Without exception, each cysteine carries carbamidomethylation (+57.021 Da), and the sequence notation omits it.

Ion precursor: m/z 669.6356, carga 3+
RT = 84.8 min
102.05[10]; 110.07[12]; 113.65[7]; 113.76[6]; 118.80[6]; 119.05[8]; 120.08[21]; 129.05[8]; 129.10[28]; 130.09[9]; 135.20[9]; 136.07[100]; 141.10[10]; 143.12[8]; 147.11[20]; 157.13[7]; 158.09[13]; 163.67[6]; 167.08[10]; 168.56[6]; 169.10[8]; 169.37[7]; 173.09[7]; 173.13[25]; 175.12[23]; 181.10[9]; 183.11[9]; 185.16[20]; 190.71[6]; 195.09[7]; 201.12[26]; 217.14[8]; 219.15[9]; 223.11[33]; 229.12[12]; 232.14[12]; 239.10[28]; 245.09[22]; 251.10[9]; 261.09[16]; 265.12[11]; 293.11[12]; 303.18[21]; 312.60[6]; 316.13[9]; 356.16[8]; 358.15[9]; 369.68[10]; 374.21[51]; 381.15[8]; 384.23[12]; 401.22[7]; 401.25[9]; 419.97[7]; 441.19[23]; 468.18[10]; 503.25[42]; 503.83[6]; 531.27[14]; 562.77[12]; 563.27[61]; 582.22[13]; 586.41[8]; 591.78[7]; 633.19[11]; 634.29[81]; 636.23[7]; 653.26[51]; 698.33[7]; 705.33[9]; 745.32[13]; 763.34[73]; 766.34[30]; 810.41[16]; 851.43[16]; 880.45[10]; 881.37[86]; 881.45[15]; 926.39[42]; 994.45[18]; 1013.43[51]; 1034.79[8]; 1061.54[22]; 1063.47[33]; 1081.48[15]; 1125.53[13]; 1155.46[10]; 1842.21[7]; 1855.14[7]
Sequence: AGDHSNALDISYEMEAAGR (confident)
Theoretical neutral mass: 2005.8800 Da
Intensity explained: 61%
Stretches of unproven order: A1-H4
Marked peaks:
y1+ 175.12
y2+ 232.14
y3+ 303.18
y4+ 374.21
y5+ 503.25
y6+ 634.29
y7+ 763.34
y8+ 926.39
y9+ 1013.43
b4+ 381.15
b5+ 468.18
b6+ 582.22
b7+ 653.26
b8+ 766.34
b9+ 881.37
b9++ 441.19
b10+ 994.45
b11+ 1081.48
y1-NH3+ 158.09
y7-H2O+ 745.32
b7-NH3+ 636.23
b11-H2O+ 1063.47
internal IS-CO 173.13
internal IS-H2O 183.11
internal IS 201.12
internal SY-CO 223.11
internal LD 229.12
internal SY 251.10
internal EM 261.09
internal YE-CO 265.12
internal YE 293.11
imm E 102.05
imm H 110.07
imm Y 136.07

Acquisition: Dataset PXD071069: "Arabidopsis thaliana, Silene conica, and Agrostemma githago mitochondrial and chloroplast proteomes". Sample details: organism: Arabidopsis thaliana; strain: Col-0; material: purified chloroplasts from rosette leaves; time: about 9 weeks after sowing; medium: potting mix, short day (10 h light); extract: PreOmics iST lysis, S-trap tryptic digest. Peptides were produced with trypsin as the protease. Acquisition details: instrument Q Exactive HF, fragmentation HCD.